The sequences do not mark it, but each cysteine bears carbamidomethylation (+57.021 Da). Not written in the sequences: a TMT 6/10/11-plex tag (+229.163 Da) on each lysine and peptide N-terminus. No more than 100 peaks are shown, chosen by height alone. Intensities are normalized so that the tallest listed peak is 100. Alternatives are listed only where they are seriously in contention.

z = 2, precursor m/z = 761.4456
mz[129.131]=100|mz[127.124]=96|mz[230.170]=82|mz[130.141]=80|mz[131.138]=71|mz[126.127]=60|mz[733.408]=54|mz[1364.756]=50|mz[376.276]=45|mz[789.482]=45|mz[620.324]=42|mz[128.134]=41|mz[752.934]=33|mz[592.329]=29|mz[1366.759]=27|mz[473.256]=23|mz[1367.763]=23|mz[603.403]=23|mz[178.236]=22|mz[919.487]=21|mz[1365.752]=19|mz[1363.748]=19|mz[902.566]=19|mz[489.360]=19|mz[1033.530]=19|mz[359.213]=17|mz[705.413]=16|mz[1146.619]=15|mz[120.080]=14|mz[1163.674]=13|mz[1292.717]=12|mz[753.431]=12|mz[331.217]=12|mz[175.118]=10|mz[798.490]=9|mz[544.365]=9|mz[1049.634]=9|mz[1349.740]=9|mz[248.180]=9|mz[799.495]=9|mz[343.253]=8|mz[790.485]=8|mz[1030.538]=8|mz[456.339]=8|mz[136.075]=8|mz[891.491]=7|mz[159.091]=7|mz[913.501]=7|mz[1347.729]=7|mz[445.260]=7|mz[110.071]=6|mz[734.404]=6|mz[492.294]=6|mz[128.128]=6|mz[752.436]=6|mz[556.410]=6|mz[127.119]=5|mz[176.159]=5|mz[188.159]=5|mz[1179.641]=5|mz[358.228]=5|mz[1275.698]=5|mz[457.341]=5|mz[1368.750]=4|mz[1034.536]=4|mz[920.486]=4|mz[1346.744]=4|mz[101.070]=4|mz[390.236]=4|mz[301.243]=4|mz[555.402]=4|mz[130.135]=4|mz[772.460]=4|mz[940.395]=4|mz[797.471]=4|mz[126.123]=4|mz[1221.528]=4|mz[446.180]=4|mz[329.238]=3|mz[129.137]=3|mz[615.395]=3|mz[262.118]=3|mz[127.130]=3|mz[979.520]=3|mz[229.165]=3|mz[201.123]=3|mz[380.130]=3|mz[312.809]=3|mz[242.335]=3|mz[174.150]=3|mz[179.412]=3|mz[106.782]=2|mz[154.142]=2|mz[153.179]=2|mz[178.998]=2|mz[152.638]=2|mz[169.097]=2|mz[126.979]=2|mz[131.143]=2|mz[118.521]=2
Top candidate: ENFIWNLK [99%]
Modified residues: only the fixed ones; Molecular formula: C67[13C]8H114N14[15N]2O17; Calculated monoisotopic mass: 1520.8757 Da; Explained intensity: 72%; Protein's organism: Felis catus; Neutral mass: 1520.877 Da
Explained peaks:
129.13: reporter
127.12: reporter
230.17: tag ion
130.14: reporter
131.14: reporter
126.13: reporter
733.41: b4
376.28: y1
789.48: y4
620.32: b3
128.13: reporter
752.93: precursor-NH3^2+
592.33: a3
473.26: b2
603.40: y3
919.49: b5
902.57: y5
489.36: y2
1033.53: b6
359.21: b1
705.41: a4
1146.62: b7
120.08: imm(F)
1163.67: y7
753.43: precursor-NH3^2+ isotope
331.22: a1
1049.63: y6
790.49: y4 isotope
891.49: a5
159.09: imm(W)
445.26: a2
128.13: reporter
752.44: precursor-H2O^2+
127.12: reporter
1034.54: b6 isotope
920.49: b5 isotope
130.14: reporter
772.46: y4-NH3
126.12: reporter
129.14: reporter
262.12: NF internal
127.13: reporter
131.14: reporter

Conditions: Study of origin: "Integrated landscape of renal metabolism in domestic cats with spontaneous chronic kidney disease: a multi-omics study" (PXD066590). Organism: Felis catus. Experimental condition: material: kidney cortex. Digestion: trypsin. These spectra were measured on Orbitrap Fusion Lumos.